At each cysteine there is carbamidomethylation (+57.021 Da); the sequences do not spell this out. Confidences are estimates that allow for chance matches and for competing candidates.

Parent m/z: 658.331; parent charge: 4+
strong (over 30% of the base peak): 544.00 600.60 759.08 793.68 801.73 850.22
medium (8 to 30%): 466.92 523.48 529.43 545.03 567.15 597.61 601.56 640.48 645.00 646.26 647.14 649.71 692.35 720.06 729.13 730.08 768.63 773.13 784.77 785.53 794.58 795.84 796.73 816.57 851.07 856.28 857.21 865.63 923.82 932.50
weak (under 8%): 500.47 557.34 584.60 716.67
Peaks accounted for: 500.47 [y9^2]; 544.00 [y10^2 +S]; 600.60 [y11^2 +L]; 729.13 [y13^2 +EQ]; 793.68 [y14^2 +E]; 850.22 [y15^2 +I]; 923.82 [y16^2 +F]; 759.08 [y20^3]; 801.73 [y21^3 +Q]; 557.34 [b5]; 932.50 [b8 +NNF]; 716.67 [b12^2]; 773.13 [b13^2 +L]; 816.57 [b14^2 +S]
Peptide candidates:
1) DIQSLNNFIEEQLSNSPEKPEAK: firm, 99%
PTMs: none
Share of listed intensity explained: 58%
Cleavages seen: 10 of 22
Measured neutral mass: 2629.295 Da
Order taken from the database: D1-I2, S4-L5, E11-Q12, N15-K23

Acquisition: This sample is of Magallana gigas origin. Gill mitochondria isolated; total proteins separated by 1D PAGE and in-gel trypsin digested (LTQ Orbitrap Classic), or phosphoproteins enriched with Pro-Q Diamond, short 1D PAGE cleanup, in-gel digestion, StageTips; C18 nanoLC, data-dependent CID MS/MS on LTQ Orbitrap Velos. Recorded for this sample: material: gill mitochondria; extract: phosphoprotein-enriched mitochondrial proteins. The digest was prepared with trypsin. Fragment m/z values are accurate only to about 0.5.